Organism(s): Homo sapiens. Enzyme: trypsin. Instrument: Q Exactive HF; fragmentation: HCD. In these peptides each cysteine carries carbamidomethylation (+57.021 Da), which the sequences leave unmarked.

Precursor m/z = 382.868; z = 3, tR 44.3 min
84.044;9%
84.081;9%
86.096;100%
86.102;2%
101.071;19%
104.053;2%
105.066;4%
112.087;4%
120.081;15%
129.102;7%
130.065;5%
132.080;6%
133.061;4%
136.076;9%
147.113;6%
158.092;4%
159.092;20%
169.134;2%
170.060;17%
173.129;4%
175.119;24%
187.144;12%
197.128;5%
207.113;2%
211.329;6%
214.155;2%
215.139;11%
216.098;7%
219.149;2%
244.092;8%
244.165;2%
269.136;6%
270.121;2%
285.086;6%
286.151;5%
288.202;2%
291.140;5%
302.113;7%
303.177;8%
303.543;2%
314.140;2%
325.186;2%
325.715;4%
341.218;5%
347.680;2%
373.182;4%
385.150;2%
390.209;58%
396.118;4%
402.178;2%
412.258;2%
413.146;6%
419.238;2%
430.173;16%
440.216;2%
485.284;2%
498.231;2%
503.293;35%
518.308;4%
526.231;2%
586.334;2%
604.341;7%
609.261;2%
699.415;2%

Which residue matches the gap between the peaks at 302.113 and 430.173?
Observed difference: 128.060. Matching residue: glutamine (Q). Residue mass: 128.059.

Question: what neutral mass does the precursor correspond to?
The m/z less the proton mass (1.00728), all multiplied by 3, is 1145.582 Da.

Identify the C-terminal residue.
It is arginine (R).

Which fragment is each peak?
175.119 is y(1) +R | 303.177 is y(2) +Q | 390.209 is y(3) +S | 503.293 is y(4) +L | 604.341 is y(5) +T | 302.113 is b(2) +WD | 430.173 is b(3) +Q | 158.092 is y(1)-17 | 286.151 is y(2)-17 | 373.182 is y(3)-17 | 485.284 is y(4)-18 | 586.334 is y(5)-18 | 699.415 is y(6)-18 | 413.146 is b(3)-17 | 526.231 is b(4)-17 | 402.178 is a(3) | 187.144 is LT-28 internal | 197.128 is LT-18 internal | 215.139 is LT internal | 216.098 is SQ internal | 244.092 is DQ internal | 84.044 is immonium Q-17 | 86.096 is immonium L/I | 101.071 is immonium Q | 112.087 is immonium R-17 | 159.092 is immonium W

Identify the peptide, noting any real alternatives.
WDQLTLSQR (confidence 0.99)